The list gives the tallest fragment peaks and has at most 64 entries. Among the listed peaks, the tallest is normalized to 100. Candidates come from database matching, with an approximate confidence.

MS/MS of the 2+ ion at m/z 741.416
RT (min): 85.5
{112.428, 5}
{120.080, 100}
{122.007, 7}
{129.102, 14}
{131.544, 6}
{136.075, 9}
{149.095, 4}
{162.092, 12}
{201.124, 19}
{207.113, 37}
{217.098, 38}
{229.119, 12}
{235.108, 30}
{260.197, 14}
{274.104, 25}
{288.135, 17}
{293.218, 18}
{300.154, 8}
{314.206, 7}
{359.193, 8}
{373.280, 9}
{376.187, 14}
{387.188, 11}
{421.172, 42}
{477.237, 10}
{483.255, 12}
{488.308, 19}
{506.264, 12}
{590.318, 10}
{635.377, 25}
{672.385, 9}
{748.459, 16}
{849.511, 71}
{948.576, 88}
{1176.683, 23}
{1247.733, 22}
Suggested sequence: FSADIVTLFDLIK
Confidence: 99%
Mods: none
Monoisotopic mass: 1480.8177 Da
Backbone bonds with an ion: 10 of 12
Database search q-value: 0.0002
Measured neutral mass: 1480.817 Da
Residues the ladder does not order: F1-S2, I12-K13
Peak annotations: 120.080 imm F, 129.102 y1-H2O, 201.124 int(VT), 207.113 a2, 217.098 b2-H2O, 229.119 int(DI), 235.108 b2, 260.197 y2, 274.104 int(SAD), 288.135 b3-H2O, 300.154 int(ADI), 314.206 int(IVT), 373.280 y3, 376.187 int(LFD), 387.188 int(SADI), 421.172 b4, 477.237 int(TLFD), 488.308 y4, 635.377 y5, 748.459 y6, 849.511 y7, 948.576 y8, 1176.683 y10, 1247.733 y11

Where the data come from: Enzymatic digestion was performed using trypsin.